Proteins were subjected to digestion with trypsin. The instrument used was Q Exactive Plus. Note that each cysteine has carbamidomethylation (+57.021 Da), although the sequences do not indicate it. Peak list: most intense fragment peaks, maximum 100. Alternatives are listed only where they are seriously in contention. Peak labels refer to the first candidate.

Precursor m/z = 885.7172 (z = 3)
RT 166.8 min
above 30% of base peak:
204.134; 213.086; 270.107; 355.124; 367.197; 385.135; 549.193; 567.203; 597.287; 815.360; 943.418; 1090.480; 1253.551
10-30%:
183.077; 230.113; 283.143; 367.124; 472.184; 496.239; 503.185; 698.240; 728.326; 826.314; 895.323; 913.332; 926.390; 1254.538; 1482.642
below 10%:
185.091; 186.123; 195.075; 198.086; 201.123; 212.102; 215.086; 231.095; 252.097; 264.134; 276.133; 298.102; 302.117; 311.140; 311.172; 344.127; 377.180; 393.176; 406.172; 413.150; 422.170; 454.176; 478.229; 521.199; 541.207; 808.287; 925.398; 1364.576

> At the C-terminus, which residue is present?
K, lysine.

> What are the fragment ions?
183.08  b2
185.09  internal PD-28
186.12  y2-18
201.12  internal SL
204.13  y2
212.10  internal TQ-18
213.09  internal PD
230.11  internal TQ
231.10  internal TE
270.11  a3
276.13  internal FQ
283.14  internal YF-28
298.10  b3
311.14  internal YF
344.13  internal PDM
355.12  b4
367.20  y3
377.18  internal FTQ
385.14  internal DGPD
393.18  internal TQY
472.18  internal PDMQ
478.23  y4-18
496.24  y4
549.19  b6-18
567.20  b6
597.29  y5
698.24  b7
728.33  y6
808.29  b8-18
815.36  y7
895.32  b9-18
913.33  b9
925.40  y8-18
926.39  y8-17
943.42  y8
1090.48  y9
1253.55  y10
1364.58  y11-17
1482.64  y12

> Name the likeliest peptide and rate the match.
(pyro)-QADGPDMQSLFTQYFQSMTEYGK [high, 99%]

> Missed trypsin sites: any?
None present.

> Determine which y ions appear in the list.
y2, y3, y4, y5, y6, y7, y8, y9, y10 and y12.

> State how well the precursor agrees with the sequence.
theoretical_mz=885.7174; error=-0.3 ppm.